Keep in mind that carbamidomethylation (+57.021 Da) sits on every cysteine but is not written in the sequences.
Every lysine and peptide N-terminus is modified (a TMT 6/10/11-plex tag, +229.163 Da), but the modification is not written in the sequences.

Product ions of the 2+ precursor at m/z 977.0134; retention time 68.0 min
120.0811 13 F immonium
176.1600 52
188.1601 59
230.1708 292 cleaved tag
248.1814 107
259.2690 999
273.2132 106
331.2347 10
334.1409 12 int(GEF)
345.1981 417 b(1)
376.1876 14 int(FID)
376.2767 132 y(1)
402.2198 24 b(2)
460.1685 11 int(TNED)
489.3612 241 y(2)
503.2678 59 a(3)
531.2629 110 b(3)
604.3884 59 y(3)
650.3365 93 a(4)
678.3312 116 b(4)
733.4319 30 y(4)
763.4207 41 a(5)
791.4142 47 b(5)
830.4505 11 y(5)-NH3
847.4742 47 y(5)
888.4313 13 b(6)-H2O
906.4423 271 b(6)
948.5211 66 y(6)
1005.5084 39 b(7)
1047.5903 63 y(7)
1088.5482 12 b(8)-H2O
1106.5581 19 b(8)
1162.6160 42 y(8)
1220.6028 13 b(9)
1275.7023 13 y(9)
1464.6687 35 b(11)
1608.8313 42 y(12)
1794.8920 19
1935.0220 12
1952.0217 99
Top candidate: N[Deamidated]GEFIDVTNEDLK [0.99]
PTMs: deamidation on N1; Chemical formula: C80[13C]8H139N17[15N]2O30; Mass error: -1.1 ppm; Order not shown by the fragments: none

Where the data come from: Sample from Bacillus subtilis PY79. Peptides were produced with trypsin as the protease. Data were collected on Orbitrap Fusion.